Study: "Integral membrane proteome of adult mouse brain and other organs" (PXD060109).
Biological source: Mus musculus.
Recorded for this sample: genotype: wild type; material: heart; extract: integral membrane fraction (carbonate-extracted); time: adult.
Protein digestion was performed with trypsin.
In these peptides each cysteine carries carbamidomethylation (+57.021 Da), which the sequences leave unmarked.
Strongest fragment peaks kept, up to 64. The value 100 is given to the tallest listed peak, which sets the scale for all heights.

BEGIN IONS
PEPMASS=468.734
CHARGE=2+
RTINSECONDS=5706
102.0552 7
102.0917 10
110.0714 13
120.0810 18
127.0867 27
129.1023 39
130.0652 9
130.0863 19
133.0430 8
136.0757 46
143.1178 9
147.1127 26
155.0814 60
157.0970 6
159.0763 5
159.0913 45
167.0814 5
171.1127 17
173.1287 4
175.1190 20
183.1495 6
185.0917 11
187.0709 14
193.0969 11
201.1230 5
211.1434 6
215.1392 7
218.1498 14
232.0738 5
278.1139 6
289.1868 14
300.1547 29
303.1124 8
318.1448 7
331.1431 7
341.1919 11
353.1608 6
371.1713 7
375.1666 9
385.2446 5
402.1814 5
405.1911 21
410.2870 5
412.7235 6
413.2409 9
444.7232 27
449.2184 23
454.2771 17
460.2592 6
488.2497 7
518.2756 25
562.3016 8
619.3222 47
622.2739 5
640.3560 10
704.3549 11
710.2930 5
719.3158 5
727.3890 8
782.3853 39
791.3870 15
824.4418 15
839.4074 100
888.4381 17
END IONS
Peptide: PGYGLCAAK
Match confidence: 0.99
Monoisotopic mass: 935.4535 Da
Matched intensity: 55%
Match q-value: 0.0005
Protein: NAD(P) transhydrogenase, mitochondrial (Nnt, Q61941)
Protein positions: 931-939
Taxon: Mus musculus
Neutral mass: 935.453 Da
Specificity: one end was not made by the enzyme
Fragment ions: y8 at 839.4074; b2 at 155.0814; y6 at 619.3222; immonium Y at 136.0757; y7 at 782.3853; y1-18 at 129.1023; a2 at 127.0867; y1 at 147.1127; y4 at 449.2184; y1-17 at 130.0863; internal-GL at 171.1127; y3 at 289.1868; y2 at 218.1498; internal-GL-28 at 143.1178; b4 at 375.1666; y5 at 562.3016; immonium C(cam) at 133.0430; internal-CAA at 303.1124; b5 at 488.2497; b3 at 318.1448; internal-GLC at 331.1431; internal-GYG at 278.1139; internal-CA at 232.0738; b7 at 719.3158; y2-17 at 201.1230; internal-GLCA at 402.1814